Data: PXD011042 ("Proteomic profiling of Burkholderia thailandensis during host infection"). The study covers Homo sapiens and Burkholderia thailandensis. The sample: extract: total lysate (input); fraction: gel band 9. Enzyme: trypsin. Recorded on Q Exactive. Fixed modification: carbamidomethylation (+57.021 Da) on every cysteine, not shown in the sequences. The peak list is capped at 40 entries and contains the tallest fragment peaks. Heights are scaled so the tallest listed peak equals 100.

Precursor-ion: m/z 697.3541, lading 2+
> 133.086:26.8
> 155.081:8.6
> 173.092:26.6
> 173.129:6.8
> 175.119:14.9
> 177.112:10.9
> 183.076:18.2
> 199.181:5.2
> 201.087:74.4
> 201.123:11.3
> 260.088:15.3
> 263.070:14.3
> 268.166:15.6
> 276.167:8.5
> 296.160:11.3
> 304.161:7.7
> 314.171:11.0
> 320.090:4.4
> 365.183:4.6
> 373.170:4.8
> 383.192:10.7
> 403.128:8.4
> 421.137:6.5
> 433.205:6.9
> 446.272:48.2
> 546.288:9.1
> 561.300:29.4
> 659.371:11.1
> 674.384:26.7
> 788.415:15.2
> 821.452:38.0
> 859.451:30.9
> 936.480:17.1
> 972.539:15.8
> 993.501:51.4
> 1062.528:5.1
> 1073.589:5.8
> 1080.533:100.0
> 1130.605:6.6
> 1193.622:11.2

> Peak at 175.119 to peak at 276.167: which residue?
Gap: 101.048 | Match: threonine (T) | Residue mass: 101.048

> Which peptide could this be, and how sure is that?
EAISGDFLDGLTR
Reliability: 0.99

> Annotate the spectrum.
a2 (173.09), internal IS-28 (173.13), y1 (175.12), b2-18 (183.08), b2 (201.09), internal IS (201.12), internal SGD (260.09), y2 (276.17), b3-18 (296.16), b3 (314.17), internal ISGD (373.17), b4-18 (383.19), internal GDFL (433.21), y4 (446.27), y5 (561.30), y6 (674.38), y7 (821.45), y8 (936.48), y9 (993.50), y10-18 (1062.53), y10 (1080.53), y11 (1193.62)